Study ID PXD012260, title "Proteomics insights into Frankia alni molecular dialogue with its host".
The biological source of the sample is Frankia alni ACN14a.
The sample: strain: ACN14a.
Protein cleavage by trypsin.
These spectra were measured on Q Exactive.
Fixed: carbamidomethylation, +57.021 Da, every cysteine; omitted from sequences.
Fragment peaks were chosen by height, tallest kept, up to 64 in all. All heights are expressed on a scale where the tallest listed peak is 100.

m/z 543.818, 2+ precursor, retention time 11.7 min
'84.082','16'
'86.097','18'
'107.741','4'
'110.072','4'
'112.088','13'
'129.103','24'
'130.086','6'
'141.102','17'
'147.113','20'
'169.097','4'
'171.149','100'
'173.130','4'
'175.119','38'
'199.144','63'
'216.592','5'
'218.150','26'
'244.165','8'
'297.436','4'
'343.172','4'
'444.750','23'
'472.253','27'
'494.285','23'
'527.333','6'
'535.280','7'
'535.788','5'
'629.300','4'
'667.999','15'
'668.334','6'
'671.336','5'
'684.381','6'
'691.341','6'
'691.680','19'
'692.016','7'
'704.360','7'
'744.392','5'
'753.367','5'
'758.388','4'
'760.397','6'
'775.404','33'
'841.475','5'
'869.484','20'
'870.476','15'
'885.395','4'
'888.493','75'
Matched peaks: 147.113: y1, 218.150: y2, 704.360: y6, 775.404: y7, 888.493: y8, 444.750: y8^2, 494.285: y9^2, 199.144: b2, 869.484: b8, 129.103: y1-H2O, 130.086: y1-NH3, 758.388: y7-NH3, 870.476: y8-H2O, 171.149: a2, 84.082: immonium K-NH3, 86.097: immonium L/I, 112.088: immonium R-NH3
Peptide: VVLASRNEAK (high, 99%)
PTMs: none
Formula: C46H83N15O15
Calculated monoisotopic mass: 1085.6193 Da
Matched intensity: 68%
Bond coverage: 6 of 9
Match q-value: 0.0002
From protein: dITP/XTP pyrophosphatase (FRAAL1502, Q0RQL6)
Location: 3-12
Organism: Frankia alni
Neutral mass: 1085.621 Da
Order not shown by the fragments: S5-E8